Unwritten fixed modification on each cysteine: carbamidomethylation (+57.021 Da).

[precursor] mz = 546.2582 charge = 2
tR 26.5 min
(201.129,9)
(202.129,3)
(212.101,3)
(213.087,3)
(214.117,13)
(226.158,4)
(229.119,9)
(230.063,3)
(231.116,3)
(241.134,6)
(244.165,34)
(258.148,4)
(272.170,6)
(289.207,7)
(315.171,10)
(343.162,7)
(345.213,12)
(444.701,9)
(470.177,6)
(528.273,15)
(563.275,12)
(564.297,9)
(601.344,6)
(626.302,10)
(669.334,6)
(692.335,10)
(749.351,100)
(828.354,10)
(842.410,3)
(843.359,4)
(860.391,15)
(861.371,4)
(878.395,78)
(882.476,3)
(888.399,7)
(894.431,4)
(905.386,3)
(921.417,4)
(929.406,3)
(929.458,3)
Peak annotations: 244.165 is y(2) +PK | 345.213 is y(3) +T | 692.335 is y(6) +EMS | 749.351 is y(7) +G | 878.395 is y(8) +E | 214.117 is b(3) +GGV | 343.162 is b(4) +E | 860.391 is y(8)-H2O | 861.371 is y(8)-NH3 | 229.119 is internal VE
Likeliest peptide: GGVEGEMSTPK [0.99]
Mods: none
Molecular formula: C44H74N12O18S
Theoretical neutral mass: 1090.4965 Da
Precursor error: +4.9 ppm
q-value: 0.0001
Protein match: AHNAK nucleoprotein (A0A8C7TCC5)
Protein positions: 30-40
Species: Oncorhynchus mykiss
Precursor neutral mass: 1090.502 Da

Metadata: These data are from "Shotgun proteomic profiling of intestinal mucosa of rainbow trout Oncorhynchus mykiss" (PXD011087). The specimen is from Oncorhynchus mykiss. Protease used: trypsin. These spectra were measured on TripleTOF 5600.